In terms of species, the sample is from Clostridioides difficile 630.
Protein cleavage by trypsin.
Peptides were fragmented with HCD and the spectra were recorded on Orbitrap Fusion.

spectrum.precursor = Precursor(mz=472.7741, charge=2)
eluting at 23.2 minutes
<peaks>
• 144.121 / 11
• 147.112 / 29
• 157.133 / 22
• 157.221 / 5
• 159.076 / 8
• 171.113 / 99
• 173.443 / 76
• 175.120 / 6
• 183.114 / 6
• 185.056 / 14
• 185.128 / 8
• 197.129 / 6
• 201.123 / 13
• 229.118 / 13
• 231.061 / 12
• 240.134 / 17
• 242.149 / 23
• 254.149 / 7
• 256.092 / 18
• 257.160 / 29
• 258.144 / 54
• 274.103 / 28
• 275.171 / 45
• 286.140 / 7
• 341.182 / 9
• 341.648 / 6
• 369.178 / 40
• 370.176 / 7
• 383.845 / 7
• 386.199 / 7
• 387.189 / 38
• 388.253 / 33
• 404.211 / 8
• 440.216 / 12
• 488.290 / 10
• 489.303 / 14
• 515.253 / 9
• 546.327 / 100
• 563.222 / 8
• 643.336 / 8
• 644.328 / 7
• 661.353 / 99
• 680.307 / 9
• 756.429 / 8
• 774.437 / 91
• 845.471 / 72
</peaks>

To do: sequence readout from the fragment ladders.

The precursor ion (m/z 472.7741, charge 2+) has a neutral mass of 943.534 Da.

Stepping through the y ions from the C-terminus, beginning from water plus a proton (19.018):
y1 147.112: +128.094 = K
y2 275.171: +128.059 = Q
y3 388.253: +113.082 = L/I
y4 489.303: +101.050 = T
y5 546.327: +57.024 = G
y6 661.353: +115.026 = D
y7 774.437: +113.084 = L/I
y8 845.471: +71.034 = A
The last y ion falls 99.07 short of MH+, which corresponds to V

We match the spectrum to VALDGTLQK, calculated mass 943.534 Da. The masses do not tell L from I, so that choice is not read from the ladders.

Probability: 0.99
Peaks accounted for:
mz,ion
147.112,y(1)
157.133,AL-CO internal
159.076,GT internal
171.113,b(2)
185.128,AL internal
201.123,LD-CO internal
229.118,LD internal
242.149,LQ internal
256.092,DGT-H2O internal
257.160,y(2)-H2O
258.144,y(2)-NH3
274.103,DGT internal
275.171,y(2)
286.140,LDG internal
387.189,LDGT internal
388.253,y(3)
489.303,y(4)
546.327,y(5)
643.336,y(6)-H2O
644.328,y(6)-NH3
661.353,y(6)
756.429,y(7)-H2O
774.437,y(7)
845.471,y(8)